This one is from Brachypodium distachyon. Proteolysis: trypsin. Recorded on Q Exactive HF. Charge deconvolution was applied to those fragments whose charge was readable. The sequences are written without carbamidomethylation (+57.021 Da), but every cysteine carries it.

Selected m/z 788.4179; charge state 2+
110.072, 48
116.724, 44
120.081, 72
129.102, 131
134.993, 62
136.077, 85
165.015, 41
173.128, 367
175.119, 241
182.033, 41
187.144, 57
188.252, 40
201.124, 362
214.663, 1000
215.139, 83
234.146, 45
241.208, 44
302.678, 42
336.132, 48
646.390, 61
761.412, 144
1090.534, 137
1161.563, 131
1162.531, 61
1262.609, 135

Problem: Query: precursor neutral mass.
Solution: Computed: 1574.821 Da. Method: (m/z − 1.00728) × 2.

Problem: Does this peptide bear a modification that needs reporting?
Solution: No.

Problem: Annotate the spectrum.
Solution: 173.128 is a2, 201.124 is b2, 175.119 is y1, 761.412 is y7, 1090.534 is y10, 1262.609 is y12, 1161.563 is y11, 215.139 is int. LT, 646.390 is y6, 187.144 is int. LT-CO

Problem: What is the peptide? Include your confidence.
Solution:
1. TVLTADDVDSALSLR - almost certain

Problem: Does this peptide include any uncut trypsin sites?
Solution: None present.

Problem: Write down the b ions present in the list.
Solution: b2.